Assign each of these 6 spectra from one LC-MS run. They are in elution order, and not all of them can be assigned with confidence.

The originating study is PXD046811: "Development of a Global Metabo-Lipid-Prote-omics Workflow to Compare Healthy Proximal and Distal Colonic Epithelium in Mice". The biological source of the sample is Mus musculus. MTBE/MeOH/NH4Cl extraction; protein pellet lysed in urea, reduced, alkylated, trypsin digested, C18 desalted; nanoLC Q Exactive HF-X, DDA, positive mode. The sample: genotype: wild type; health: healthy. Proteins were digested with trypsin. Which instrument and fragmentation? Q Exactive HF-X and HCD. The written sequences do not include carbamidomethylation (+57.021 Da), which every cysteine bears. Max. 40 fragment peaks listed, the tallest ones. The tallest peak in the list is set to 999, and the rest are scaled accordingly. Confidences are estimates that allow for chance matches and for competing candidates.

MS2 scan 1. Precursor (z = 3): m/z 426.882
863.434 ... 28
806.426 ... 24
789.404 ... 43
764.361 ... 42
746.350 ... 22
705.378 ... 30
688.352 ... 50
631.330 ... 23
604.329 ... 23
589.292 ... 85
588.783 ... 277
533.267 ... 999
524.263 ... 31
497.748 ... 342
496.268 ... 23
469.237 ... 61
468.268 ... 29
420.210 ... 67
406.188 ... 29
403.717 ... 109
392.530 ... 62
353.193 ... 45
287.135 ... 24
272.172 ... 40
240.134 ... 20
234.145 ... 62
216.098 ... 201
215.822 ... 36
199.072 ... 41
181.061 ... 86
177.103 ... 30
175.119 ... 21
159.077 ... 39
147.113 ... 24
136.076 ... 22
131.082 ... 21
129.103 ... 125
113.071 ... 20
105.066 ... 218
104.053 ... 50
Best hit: TGEKVCALGESK [90%]
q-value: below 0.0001 | Neutral mass: 1277.624 Da
Peak assignments: 147.113: y1, 234.145: y2, 420.210: y4, 604.329: y6, 764.361: y7, 863.434: y8, 496.268: y9^2, 589.292: y11^2, 159.077: b2, 746.350: b7, 129.103: y1-H2O, 131.082: a2

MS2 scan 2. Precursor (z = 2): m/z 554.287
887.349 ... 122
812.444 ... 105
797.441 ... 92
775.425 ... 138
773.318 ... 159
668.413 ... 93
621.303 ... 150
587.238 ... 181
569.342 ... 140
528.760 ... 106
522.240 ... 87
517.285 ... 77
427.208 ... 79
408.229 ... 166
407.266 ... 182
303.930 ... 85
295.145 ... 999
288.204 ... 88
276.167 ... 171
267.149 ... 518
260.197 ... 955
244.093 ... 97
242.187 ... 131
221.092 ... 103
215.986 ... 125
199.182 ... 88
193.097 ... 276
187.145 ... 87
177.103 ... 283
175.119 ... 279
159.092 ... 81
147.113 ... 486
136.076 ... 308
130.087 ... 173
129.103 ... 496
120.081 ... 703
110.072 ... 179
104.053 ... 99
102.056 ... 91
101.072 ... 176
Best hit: GFQDSVEVVK [60%]
Neutral mass: 1106.559 Da
Peak assignments: 147.113: y1, 775.425: y7, 129.103: y1-H2O, 130.087: y1-NH3, 177.103: a2, 101.072: immonium Q, 102.056: immonium E, 120.081: immonium F

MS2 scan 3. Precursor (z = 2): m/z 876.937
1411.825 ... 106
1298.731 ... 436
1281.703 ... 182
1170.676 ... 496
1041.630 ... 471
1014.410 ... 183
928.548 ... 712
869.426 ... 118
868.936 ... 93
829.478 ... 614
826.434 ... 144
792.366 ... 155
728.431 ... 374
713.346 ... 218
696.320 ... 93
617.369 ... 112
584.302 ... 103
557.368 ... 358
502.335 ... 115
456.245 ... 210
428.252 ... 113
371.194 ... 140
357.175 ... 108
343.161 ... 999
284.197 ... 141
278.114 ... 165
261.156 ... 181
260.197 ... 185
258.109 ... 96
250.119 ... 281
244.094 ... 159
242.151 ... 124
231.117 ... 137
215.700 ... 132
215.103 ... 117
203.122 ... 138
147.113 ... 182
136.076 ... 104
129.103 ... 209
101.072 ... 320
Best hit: MVLGSTFEDEQEVIR [60%]
Neutral mass: 1751.859 Da
Peak assignments: 231.117: b2, 696.320: y12-H2O^2, 203.122: a2, 101.072: immonium Q
Looks chimeric with: VDQIQEIVTGNPTVIK/2 at m/z 877.49, with 147.113: y1, 215.103: b2, 260.197: y2, 343.161: b3, 456.245: b4, 557.368: y5, 584.302: b5, 713.346: b6, 728.431: y7, 826.434: b7, 829.478: y8, 928.548: y9, 1041.630: y10, 1170.676: y11, 1298.731: y12, 1411.825: y13

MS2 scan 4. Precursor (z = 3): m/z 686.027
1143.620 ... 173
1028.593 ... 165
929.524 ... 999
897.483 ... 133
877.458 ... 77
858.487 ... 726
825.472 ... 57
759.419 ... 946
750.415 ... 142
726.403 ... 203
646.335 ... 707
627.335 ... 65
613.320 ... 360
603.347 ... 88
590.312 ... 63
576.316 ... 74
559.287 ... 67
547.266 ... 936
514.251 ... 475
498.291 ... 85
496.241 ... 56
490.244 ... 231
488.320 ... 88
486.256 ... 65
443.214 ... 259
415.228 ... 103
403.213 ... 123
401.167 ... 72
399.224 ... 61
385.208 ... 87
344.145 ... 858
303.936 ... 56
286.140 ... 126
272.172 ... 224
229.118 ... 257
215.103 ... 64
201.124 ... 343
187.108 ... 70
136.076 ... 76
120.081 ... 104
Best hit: KVAYNPFGPGQFFDLSIR [90%]
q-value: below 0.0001 | Neutral mass: 2055.059 Da
Peak assignments: 488.320: y4, 603.347: y5, 750.415: y6, 897.483: y7, 590.312: y10^2, 576.316: b5, 877.458: b8, 559.287: b5-NH3, 120.081: immonium F, 136.076: immonium Y
Looks chimeric with: DLDVAVLVGSMPR/2 at m/z 686.37, with 229.118: b2, 272.172: y2, 344.145: b3, 403.213: y3, 443.214: b4, 490.244: y4, 514.251: b5, 547.266: y5, 613.320: b6, 646.335: y6, 726.403: b7, 759.419: y7, 825.472: b8, 858.487: y8, 929.524: y9, 1028.593: y10, 1143.620: y11

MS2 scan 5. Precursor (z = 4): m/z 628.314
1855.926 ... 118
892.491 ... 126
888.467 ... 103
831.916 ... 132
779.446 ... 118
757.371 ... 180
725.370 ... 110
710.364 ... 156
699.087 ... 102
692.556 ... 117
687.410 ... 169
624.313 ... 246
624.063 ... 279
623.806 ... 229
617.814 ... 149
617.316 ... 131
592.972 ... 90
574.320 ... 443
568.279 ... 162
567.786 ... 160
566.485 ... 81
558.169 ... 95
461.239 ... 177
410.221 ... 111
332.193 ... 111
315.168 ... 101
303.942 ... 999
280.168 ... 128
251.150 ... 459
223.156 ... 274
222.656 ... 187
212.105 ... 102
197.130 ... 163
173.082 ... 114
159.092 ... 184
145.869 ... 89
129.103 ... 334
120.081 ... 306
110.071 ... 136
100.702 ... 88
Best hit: QLFCWLDKWVDLTMDDIRR [90%]
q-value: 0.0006 | Neutral mass: 2509.227 Da
Peak assignments: 222.656: y3^2, 280.168: y4^2, 567.786: y9^2, 617.316: y10^2, 710.364: y11^2, 831.916: y13^2, 888.467: y14^2, 623.806: precursor-H2O^4, 624.063: precursor-NH3^4, 120.081: immonium F, 159.092: immonium W, 617.814: y10^2 iso1, 624.313: precursor-NH3^4 iso1

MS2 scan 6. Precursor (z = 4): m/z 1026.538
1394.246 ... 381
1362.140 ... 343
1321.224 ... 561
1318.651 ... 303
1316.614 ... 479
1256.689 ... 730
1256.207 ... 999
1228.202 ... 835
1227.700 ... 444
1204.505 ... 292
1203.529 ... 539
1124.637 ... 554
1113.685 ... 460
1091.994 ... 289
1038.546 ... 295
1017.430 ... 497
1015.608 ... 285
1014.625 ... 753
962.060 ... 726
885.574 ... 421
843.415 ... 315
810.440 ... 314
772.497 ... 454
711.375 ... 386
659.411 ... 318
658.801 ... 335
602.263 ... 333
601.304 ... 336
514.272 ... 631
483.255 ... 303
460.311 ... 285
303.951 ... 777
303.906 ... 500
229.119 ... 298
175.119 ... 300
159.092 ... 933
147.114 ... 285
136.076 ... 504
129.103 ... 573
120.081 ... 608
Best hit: NGDKVMAGDEWLFEGPGTYIPQKEVEVVEIIQATVIK [90%]
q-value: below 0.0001 | Neutral mass: 4102.123 Da
Peak assignments: 147.114: y1, 460.311: y4, 659.411: y6, 772.497: y7, 885.574: y8, 1014.625: y9, 1113.685: y10, 962.060: y17^2, 1227.700: y22^2, 1256.207: y23^2, 1394.246: y25^2, 514.272: b5, 1017.430: b10, 1203.529: b11, 602.263: b11^2, 1316.614: b12, 658.801: b12^2, 129.103: y1-H2O, 229.119: int. EV, 483.255: int. PQKE, 711.375: int. PQKEVE, 120.081: immonium F, 136.076: immonium Y, 159.092: immonium W, 1228.202: y22^2 iso1